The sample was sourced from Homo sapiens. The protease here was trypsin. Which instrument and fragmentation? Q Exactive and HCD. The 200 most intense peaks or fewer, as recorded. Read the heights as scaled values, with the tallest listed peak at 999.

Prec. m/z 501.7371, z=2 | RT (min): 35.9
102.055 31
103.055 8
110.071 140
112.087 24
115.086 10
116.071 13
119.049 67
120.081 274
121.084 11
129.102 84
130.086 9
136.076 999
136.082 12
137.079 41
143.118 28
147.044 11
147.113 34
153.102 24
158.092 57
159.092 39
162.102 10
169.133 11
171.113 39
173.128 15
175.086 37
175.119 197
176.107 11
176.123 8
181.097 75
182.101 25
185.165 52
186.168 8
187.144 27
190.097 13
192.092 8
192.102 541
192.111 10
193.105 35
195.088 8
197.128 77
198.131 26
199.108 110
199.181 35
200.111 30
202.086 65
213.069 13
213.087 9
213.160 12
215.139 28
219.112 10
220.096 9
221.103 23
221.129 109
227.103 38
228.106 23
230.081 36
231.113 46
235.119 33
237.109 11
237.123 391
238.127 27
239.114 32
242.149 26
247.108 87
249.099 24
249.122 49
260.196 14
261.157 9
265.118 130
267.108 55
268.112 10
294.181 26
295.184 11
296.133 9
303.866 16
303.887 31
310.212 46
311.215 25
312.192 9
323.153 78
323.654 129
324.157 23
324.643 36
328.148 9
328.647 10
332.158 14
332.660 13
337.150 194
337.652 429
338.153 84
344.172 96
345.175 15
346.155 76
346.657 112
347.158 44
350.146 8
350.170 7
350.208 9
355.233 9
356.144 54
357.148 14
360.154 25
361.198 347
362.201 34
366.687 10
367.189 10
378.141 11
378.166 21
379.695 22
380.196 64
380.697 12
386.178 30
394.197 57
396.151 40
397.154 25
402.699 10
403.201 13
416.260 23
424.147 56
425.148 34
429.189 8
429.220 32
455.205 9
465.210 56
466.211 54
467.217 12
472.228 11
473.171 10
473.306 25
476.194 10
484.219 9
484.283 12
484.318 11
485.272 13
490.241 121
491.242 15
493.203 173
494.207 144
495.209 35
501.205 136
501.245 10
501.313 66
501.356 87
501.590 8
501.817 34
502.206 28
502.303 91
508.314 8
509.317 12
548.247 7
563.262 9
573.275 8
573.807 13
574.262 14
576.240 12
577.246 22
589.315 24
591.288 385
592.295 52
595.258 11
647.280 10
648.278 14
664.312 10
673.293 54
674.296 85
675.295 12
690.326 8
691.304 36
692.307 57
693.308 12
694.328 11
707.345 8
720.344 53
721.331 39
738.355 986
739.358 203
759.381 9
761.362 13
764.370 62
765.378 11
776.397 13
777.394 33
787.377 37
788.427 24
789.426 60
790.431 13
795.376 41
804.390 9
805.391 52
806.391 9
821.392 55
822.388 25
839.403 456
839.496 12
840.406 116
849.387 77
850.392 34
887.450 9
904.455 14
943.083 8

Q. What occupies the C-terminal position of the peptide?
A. Arginine (R)

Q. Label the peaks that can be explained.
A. 175.12 y1, 361.20 y2, 490.24 y3, 591.29 y4, 738.36 y5, 839.40 y6, 265.12 b2, 158.09 y1-17, 344.17 y2-17, 472.23 y3-18, 573.28 y4-18, 574.26 y4-17, 720.34 y5-18, 721.33 y5-17, 821.39 y6-18, 247.11 b2-18, 237.12 a2, 221.13 int. TF-28, 231.11 int. TF-18, 249.12 int. TF, 332.16 int. TFT-18, 350.17 int. TFT, 360.15 int. FTE-18, 378.17 int. FTE, 102.06 imm. E, 112.09 imm. R-17, 120.08 imm. F, 136.08 imm. Y, 159.09 imm. W, 121.08 imm. F M+1, 137.08 imm. Y M+1, 176.12 y1 M+1, 238.13 a2 M+1, 345.18 y2-17 M+1, 362.20 y2 M+1, 491.24 y3 M+1, 592.30 y4 M+1, 739.36 y5 M+1, 822.39 y6-18 M+1, 840.41 y6 M+1

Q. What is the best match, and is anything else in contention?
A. YTFTEWR [almost certain]

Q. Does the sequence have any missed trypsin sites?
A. Missed cleavages: none.

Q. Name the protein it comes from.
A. Protein phosphatase 1 regulatory subunit 3G (PPP1R3G, B7ZBB8), residues 252 to 258.

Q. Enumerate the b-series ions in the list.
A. b2.

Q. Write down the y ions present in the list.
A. y1, y2, y3, y4, y5 and y6.